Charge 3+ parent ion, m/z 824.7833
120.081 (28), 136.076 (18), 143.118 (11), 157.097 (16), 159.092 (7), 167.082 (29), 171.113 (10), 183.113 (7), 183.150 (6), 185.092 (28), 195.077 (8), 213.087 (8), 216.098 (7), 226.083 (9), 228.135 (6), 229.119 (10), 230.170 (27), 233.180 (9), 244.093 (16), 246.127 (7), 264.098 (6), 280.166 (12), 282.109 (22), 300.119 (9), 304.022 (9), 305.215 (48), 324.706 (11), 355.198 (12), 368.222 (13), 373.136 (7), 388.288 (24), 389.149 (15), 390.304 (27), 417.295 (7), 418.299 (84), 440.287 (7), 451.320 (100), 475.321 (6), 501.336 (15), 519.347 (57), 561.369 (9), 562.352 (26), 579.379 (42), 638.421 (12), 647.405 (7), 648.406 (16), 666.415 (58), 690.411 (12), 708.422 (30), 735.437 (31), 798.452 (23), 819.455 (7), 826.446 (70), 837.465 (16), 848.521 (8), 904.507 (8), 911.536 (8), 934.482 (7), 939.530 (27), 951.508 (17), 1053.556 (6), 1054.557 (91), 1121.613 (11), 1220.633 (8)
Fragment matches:
y1 451.320
y2 579.379
y3 708.422
y4 837.465
y5 951.508
y7 1121.613
b1 418.299
b2 519.347
b3 666.415
b4 826.446
b5 939.530
b6 1054.557
y2-H2O 561.369
y2-NH3 562.352
y3-H2O 690.411
y4-H2O 819.455
y5-NH3 934.482
b2-H2O 501.336
b3-H2O 648.406
b8-H2O 1220.633
a1 390.304
a3 638.421
a4 798.452
a5 911.536
internal LG-CO 143.118
internal PS-CO 157.097
internal PS-H2O 167.082
internal LG 171.113
internal PS 185.092
internal DP 213.087
internal NE-CO 216.098
internal NE-H2O 226.083
internal LN 228.135
internal ID 229.119
internal NE 244.093
internal DPS-H2O 282.109
internal DPS 300.119
internal PSLG 355.198
internal NEE 373.136
internal C[Carbamidomethyl]ID 389.149
Imm-F 120.081
tag ion 305.215
Peptide: [TMTpro]-ITFC[Carbamidomethyl]IDPSLGLNEEQK[TMTpro]
Probability: 99%
Modified residues: a TMTpro tag on the N-terminus, carbamidomethylation on C4 and a TMTpro tag on K16 | Precursor error: +2.2 ppm | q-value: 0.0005 | Neutral mass: 2471.328 Da | Order taken from the database: P7-L9, G10-L11

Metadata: The sample was prepared from Rattus norvegicus. Sample conditions: strain: Wistar (RjHan:WI), male; material: liver; fraction: 1. The peptides result from digestion with trypsin. Mass spectrometer Q Exactive HF, fragmentation HCD.